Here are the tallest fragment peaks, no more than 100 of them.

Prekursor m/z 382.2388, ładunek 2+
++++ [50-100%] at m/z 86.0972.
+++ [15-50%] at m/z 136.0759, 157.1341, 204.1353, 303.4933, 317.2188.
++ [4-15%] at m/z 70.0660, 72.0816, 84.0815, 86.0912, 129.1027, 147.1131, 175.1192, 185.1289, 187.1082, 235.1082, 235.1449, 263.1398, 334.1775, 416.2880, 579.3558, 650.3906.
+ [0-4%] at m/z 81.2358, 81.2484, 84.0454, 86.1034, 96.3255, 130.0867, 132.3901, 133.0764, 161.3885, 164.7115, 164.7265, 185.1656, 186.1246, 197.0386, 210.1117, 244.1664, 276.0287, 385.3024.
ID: LAYVIGK
Est. probability: 0.99
Modified residues: none | Elemental formula: C37H62N8O9 | Precursor error: -1.2 ppm | Backbone bonds with an ion: 6 of 6 | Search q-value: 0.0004 | Species: Drosophila melanogaster | Neutral mass: 762.463 Da
Fragment ions: Imm-V at 72.0816 | Imm-K-NH3 at 84.0815 | Imm-L/I at 86.0972 | y1-H2O at 129.1027 | y1-NH3 at 130.0867 | Imm-Y at 136.0759 | y1 at 147.1131 | a2 at 157.1341 | b2 at 185.1289 | y2-H2O at 186.1246 | y2-NH3 at 187.1082 | y2 at 204.1353 | internal AY at 235.1082 | internal YV-CO at 235.1449 | internal YV at 263.1398 | y3 at 317.2188 | internal AYV at 334.1775 | y4 at 416.2880 | y5 at 579.3558 | y6 at 650.3906

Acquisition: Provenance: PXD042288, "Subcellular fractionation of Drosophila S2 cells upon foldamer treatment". Sample species: Drosophila melanogaster. Cells were separated with a subcellular protein fractionation kit with an adapted MNase step, then digested by iST with SP3. Peptides were run on nanoLC C18 with a 50-min gradient and DDA on a Q Exactive HF or Orbitrap Exploris 480. Sample conditions: material: cultured cells; medium: Schneider's Drosophila medium; time: 48 h. The sample was digested using trypsin. Data were collected with HCD fragmentation on Q Exactive HF.